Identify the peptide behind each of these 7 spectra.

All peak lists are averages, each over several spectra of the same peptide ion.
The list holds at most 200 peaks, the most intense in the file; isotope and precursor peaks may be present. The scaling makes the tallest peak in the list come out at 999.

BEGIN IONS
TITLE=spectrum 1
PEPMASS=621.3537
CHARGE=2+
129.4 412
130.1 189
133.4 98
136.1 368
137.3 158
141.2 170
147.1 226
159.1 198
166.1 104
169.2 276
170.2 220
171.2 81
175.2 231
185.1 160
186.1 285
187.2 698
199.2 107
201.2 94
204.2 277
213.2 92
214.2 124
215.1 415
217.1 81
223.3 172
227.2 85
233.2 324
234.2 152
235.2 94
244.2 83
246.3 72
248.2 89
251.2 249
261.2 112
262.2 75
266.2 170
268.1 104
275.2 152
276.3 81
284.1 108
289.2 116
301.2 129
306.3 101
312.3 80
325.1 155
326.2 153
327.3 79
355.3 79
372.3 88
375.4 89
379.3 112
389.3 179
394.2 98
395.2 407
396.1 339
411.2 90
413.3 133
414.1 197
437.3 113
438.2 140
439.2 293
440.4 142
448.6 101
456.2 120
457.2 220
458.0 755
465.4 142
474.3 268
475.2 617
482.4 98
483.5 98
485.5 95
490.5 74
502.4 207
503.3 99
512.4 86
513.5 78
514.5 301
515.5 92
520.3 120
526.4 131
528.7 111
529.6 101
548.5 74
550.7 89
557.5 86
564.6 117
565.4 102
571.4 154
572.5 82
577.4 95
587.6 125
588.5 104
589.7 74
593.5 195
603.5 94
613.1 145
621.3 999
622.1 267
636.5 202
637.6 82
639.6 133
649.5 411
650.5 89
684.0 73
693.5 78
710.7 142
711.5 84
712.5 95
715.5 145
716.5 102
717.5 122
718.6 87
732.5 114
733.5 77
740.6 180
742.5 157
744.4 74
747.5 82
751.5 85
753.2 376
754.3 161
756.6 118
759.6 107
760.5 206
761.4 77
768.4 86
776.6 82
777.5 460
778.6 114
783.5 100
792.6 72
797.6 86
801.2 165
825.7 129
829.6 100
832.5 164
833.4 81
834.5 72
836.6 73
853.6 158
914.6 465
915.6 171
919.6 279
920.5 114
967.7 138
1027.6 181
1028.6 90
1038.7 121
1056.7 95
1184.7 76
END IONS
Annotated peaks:
mz,ion
147.1,y1 +K
204.2,y2 +G
275.2,y3 +A
389.3,y4 +N
502.4,y5 +L
649.5,y6 +F
777.5,y7 +Q
914.6,y8 +H
458.0,y8^2
1027.6,y9 +L
514.5,y9^2
215.1,b2 +TL
465.4,b4 +LH
593.5,b5 +Q
853.6,b7 +FL
1038.7,b9 +NA
130.1,y1-NH3
186.1,y2-H2O
187.2,a2
437.3,a4
650.5,y6+i
778.6,y7+i
915.6,y8+i
1028.6,y9+i
First choice: TLLHQFLNAGK
Match confidence: 99%
Molecular formula: C57H92N16O15
Cleavages seen: 9 of 10

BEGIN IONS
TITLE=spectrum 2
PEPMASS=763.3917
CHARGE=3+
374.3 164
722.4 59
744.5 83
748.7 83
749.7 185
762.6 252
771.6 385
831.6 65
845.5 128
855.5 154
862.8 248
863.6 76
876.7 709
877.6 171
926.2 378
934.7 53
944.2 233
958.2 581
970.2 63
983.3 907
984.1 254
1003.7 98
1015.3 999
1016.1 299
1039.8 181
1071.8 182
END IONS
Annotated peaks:
mz,ion
374.3,y3 +NIK
855.5,b7
771.6,b13^2
876.7,b15^2 +PL
958.2,b16^2 +Y
1015.3,b17^2 +N
1071.8,b18^2 +I
831.6,y7-NH3
First choice: RGHVFEEM(ox)QRPGTPLYNIK
Match confidence: 90%
Molecular formula: C101H158N30O29S
Cleavages seen: 6 of 18

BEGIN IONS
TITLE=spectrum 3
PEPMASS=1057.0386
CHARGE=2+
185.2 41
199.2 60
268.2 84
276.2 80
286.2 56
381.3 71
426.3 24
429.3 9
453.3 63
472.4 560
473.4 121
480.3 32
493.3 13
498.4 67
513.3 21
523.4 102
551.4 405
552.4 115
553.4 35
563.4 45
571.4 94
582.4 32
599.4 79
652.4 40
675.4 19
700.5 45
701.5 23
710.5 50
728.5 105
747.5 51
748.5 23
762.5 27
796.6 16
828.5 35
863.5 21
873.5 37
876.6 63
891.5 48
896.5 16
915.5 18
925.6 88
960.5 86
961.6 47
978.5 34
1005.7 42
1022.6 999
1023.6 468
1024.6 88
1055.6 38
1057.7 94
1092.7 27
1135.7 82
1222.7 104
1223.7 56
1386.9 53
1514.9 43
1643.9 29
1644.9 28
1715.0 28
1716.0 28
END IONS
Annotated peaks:
mz,ion
276.2,y2 +EK
472.4,y4 +PV
571.4,y5 +V
700.5,y6 +E
828.5,y7 +Q
925.6,y8 +P
1022.6,y9 +P
1135.7,y10 +L
1222.7,y11 +S
1643.9,y14 +EEY
1715.0,y15 +A
199.2,b2 +TP
286.2,b3 +S
599.4,b6 +LAE
728.5,b7 +E
891.5,b8 +Y
978.5,b9 +S
1005.7,y9-NH3
268.2,b3-H2O
381.3,b4-H2O
453.3,b5-NH3
582.4,b6-NH3
710.5,b7-H2O
873.5,b8-H2O
960.5,b9-H2O
863.5,a8
473.4,y4+i
701.5,y6+i
961.6,b9-H2O+i
1023.6,y9+i
1223.7,y11+i
1644.9,y14+i
1716.0,y15+i
First choice: TPSLAEEYSLPPQEVPVEK
Match confidence: 99%
Molecular formula: C95H149N21O33
Cleavages seen: 15 of 18

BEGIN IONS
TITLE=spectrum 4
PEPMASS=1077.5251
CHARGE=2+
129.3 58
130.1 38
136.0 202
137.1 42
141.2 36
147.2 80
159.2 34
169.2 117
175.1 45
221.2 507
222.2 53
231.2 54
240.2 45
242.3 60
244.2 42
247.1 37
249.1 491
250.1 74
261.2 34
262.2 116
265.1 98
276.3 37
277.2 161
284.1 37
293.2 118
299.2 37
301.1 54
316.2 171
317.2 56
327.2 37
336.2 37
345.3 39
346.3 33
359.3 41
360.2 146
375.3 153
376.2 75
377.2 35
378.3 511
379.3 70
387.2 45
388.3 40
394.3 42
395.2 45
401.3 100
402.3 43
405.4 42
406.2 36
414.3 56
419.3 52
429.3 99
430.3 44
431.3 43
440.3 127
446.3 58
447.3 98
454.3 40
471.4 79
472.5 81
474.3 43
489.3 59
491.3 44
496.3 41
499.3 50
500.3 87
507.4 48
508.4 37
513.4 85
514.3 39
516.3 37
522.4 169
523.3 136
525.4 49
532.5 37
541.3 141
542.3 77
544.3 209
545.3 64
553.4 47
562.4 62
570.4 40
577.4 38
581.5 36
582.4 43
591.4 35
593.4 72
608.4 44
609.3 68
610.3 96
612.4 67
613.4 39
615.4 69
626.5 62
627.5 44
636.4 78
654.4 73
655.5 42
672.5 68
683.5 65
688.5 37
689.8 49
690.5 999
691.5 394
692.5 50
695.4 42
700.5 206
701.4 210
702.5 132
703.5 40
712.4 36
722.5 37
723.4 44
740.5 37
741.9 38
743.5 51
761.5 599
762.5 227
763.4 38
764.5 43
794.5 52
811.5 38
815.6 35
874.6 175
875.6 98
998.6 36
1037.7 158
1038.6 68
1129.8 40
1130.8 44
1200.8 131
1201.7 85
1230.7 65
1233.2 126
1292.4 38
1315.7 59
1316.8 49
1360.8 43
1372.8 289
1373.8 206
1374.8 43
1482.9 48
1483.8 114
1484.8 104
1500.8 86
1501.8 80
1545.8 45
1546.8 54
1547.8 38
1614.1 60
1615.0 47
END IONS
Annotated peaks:
mz,ion
147.2,y1 +K
262.2,y2 +D
375.3,y3 +L
522.4,y4 +F
593.4,y5 +A
690.5,y6 +P
761.5,y7 +A
874.6,y8 +I
1037.7,y9 +Y
1200.8,y10 +Y
1315.7,y11 +D
1372.8,y12 +G
1500.8,y13 +Q
249.1,b2 +TF
378.3,b3 +E
541.3,b4 +Y
654.4,b5 +L
244.2,y2-H2O
672.5,y6-H2O
743.5,y7-H2O
1482.9,y13-H2O
1483.8,y13-NH3
231.2,b2-H2O
360.2,b3-H2O
636.4,b5-H2O
764.5,b6-H2O
221.2,a2
513.4,a4
626.5,a5
811.5,a7
136.0,immonium Y
379.3,b3+i
691.5,y6+i
762.5,y7+i
875.6,y8+i
1038.6,y9+i
1201.7,y10+i
1316.8,y11+i
1373.8,y12+i
1484.8,y13-NH3+i
1501.8,y13+i
First choice: TFEYLQGDYYIAPAFLDK
Match confidence: 99%
Molecular formula: C104H144N20O30
Cleavages seen: 16 of 17

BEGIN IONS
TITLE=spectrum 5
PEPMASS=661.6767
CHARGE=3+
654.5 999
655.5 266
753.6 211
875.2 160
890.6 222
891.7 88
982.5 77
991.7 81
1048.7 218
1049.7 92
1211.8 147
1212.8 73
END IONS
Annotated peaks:
mz,ion
654.5,y6
753.6,y7 +V
890.6,y8 +H
991.7,y9 +T
1048.7,y10 +G
1211.8,y11 +Y
875.2,y16^2
655.5,y6+i
891.7,y8+i
1049.7,y10+i
1212.8,y11+i
First choice: SFIGM(ox)GYYGTHVPAVVLR
Match confidence: 90%
Molecular formula: C92H139N23O24S
Cleavages seen: 7 of 17

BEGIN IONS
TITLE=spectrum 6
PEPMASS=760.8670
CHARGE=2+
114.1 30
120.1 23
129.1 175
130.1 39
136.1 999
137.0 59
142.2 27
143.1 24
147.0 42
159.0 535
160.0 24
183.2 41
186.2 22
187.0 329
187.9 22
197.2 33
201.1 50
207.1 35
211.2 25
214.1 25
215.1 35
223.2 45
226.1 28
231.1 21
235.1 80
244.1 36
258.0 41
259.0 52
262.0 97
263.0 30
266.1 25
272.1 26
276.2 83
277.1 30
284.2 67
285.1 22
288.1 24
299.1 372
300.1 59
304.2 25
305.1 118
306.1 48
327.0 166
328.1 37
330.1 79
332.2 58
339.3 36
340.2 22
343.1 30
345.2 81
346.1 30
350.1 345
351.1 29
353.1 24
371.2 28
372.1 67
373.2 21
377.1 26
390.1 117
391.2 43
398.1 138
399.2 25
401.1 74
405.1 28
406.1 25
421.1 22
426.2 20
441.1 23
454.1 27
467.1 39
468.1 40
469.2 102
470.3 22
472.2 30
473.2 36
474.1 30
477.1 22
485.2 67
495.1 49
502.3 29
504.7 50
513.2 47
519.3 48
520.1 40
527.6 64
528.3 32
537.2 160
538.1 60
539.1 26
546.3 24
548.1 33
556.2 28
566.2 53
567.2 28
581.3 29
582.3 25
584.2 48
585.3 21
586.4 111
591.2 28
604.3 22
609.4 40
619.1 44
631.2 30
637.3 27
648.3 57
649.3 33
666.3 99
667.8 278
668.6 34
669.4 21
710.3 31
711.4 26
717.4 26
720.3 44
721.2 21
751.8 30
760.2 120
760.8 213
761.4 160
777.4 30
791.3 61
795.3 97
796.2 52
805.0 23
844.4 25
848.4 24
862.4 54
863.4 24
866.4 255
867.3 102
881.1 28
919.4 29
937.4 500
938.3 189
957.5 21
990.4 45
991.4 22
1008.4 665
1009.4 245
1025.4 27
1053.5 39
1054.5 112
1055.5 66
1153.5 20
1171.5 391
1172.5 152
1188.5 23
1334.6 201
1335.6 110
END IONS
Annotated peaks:
mz,ion
147.0,y1 +K
262.0,y2 +D
390.1,y3 +K
537.2,y4 +F
666.3,y5 +E
795.3,y6 +E
398.1,y6^2
866.4,y7 +A
937.4,y8 +A
469.2,y8^2
1008.4,y9 +A
1171.5,y10 +Y
586.4,y10^2
1334.6,y11 +Y
667.8,y11^2
187.0,b2 +SV
350.1,b3 +Y
513.2,b4 +Y
584.2,b5 +A
372.1,y3-H2O
648.3,y5-H2O
919.4,y8-H2O
990.4,y9-H2O
1153.5,y10-H2O
495.1,b4-H2O
566.2,b5-H2O
637.3,b6-H2O
159.0,a2
485.2,a4
556.2,a5
136.1,immonium Y
351.1,b3+i
373.2,y3-H2O+i
391.2,y3+i
538.1,y4+i
585.3,b5+i
796.2,y6+i
867.3,y7+i
938.3,y8+i
1009.4,y9+i
1172.5,y10+i
1335.6,y11+i
First choice: SVYYAAAEEFKDK
Match confidence: 99%
Molecular formula: C70H101N15O23
Cleavages seen: 11 of 12

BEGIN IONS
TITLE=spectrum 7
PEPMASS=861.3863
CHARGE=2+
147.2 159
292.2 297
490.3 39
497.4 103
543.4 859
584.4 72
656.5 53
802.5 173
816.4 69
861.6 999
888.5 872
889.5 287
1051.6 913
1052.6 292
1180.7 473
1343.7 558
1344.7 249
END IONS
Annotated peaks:
mz,ion
147.2,y1 +K
543.4,y5
888.5,y9
1051.6,y10 +Y
1180.7,y11 +E
1343.7,y12 +Y
816.4,b6-H2O
889.5,y9+i
1052.6,y10+i
1344.7,y12+i
First choice: SYQYEYSGSNPVEAK
Match confidence: 90%
Molecular formula: C76H108N18O28
Cleavages seen: 6 of 14

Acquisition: The biological material was derived from Zea mays. Peptide fragmentation: HCD. Fragment m/z values are accurate only to about 0.5.